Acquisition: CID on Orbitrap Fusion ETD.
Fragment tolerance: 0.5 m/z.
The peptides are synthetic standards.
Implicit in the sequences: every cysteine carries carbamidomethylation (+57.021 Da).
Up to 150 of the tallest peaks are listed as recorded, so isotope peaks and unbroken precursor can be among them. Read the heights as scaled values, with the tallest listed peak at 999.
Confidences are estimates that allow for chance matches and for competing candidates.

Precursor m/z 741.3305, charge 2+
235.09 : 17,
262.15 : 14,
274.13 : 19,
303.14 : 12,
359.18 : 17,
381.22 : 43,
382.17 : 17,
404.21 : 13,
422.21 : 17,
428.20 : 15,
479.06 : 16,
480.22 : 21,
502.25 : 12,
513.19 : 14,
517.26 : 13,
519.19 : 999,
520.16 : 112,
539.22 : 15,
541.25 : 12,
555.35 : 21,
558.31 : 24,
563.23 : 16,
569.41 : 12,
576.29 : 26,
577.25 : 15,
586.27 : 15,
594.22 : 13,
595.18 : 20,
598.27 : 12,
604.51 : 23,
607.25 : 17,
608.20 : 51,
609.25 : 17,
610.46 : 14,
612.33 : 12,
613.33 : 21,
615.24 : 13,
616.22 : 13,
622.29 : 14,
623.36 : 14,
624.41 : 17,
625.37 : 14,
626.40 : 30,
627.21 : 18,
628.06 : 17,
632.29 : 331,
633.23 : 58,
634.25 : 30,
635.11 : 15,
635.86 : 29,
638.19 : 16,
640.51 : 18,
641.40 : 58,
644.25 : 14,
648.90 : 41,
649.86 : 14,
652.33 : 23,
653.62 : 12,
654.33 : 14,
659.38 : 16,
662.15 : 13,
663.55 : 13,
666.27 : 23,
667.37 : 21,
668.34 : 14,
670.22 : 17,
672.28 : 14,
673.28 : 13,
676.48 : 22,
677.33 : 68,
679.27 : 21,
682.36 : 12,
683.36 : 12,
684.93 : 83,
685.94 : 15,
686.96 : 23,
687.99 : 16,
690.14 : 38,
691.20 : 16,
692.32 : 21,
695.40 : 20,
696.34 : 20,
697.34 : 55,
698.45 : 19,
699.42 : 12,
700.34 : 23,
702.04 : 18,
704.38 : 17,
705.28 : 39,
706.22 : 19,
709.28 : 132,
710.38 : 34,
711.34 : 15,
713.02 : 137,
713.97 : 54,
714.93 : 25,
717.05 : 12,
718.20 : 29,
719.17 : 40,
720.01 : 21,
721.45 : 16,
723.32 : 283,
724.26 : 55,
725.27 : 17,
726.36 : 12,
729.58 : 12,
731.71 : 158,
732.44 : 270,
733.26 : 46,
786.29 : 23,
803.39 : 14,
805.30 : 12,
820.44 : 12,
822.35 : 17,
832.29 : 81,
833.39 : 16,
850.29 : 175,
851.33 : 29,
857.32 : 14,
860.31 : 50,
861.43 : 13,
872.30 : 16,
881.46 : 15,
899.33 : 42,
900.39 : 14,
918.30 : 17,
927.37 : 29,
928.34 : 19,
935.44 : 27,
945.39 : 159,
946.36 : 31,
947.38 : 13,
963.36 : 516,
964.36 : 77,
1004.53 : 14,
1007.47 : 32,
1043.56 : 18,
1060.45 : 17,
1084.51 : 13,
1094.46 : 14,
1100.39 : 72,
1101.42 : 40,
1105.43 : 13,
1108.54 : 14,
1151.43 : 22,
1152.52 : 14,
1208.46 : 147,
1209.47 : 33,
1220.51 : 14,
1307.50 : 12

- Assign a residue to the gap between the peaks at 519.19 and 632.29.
  A residue mass of 113.08, that of leucine or isoleucine (L/I), matches the observed gap of 113.10.

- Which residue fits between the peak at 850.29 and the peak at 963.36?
  The spacing comes out at 113.07. That corresponds to leucine or isoleucine (L/I), residue mass 113.08.

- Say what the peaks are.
  - 519.19: y4+
- 632.29: y5+ +L
- 860.31: y7+ +EV
- 1007.47: y8+ +M(+15.99)
- 1151.43: y10+ +GS
- 576.29: y10++
- 1208.46: y11+ +G
- 684.93: y12++ +C
- 850.29: b8+
- 963.36: b9+ +L
- 832.29: b8-H2O+
- 945.39: b9-H2O+
- 723.32: a7+
- 732.44: parent-H2O++
- 520.16: y4+ 13C
- 633.23: y5+ 13C
- 833.39: b8-H2O+ 13C
- 851.33: b8+ 13C
- 861.43: y7+ 13C
- 946.36: b9-H2O+ 13C
- 964.36: b9+ 13C
- 1152.52: y10+ 13C
- 1209.47: y11+ 13C

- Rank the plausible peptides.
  {"LCGGSM(+15.99)EVLPCSR": "99%"}

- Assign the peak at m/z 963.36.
  At m/z 963.36: b9+, corresponding to the first 9 residues (LCGGSMEVL), charge 1+.

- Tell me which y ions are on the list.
  y4, y5, y7, y8, y10, y11 and y12.

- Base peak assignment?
  The annotation at m/z 519.19 is y4+, which stands for the last 4 residues (PCSR), charge 1+.

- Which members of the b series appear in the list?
  b8 and b9.